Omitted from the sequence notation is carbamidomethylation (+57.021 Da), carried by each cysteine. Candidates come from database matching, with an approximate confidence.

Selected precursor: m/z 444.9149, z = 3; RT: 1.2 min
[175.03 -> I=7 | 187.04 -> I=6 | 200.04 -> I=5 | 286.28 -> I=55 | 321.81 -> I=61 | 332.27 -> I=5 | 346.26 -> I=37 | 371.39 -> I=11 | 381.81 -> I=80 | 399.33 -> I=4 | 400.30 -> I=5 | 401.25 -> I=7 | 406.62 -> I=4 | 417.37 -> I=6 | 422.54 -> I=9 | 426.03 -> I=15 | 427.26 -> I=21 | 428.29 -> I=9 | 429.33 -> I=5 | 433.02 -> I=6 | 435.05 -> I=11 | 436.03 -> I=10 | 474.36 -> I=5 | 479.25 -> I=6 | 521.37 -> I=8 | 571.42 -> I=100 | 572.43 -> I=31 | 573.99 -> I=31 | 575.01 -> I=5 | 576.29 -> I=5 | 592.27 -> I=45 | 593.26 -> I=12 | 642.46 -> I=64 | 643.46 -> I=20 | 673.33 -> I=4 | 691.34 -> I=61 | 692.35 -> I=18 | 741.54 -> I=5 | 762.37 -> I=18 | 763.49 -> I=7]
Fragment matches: b2 (187.04), y5++ (286.28), y6++ (321.81), b6++ (346.26), y7++ (371.39), b7++ (381.81), y4 (474.36), b4 (479.25), y5 (571.42), y5 isotope (572.43), y10++ (573.99), b5 (592.27), b5 isotope (593.26), y6 (642.46), y6 isotope (643.46), b6-H2O (673.33), b6 (691.34), b6 isotope (692.35), y7 (741.54), b7 (762.37), b7 isotope (763.49)
Proposed sequence: DAYELVAPILTK - possible, 50%; DAYELVAPLLTK - possible, 50%

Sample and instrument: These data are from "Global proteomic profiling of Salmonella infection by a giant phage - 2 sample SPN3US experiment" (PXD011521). The study profiles the proteome of Salmonella enterica serovar Typhimurium cells infected with the giant phage SPN3US. It compares them with an uninfected culture at 20 minutes post infection. Each sample's gel lane was cut into six slices that were analysed separately. Cells pelleted and boiled in SDS buffer; SDS-PAGE with six gel slices per lane; TCEP reduction, iodoacetamide alkylation, trypsin digestion; label-free HPLC-ESI-MS/MS on an LTQ Orbitrap Velos Pro. The digestion used trypsin. The instrument was LTQ Orbitrap Velos. Low-resolution MS/MS; allow 0.5 m/z on fragment masses.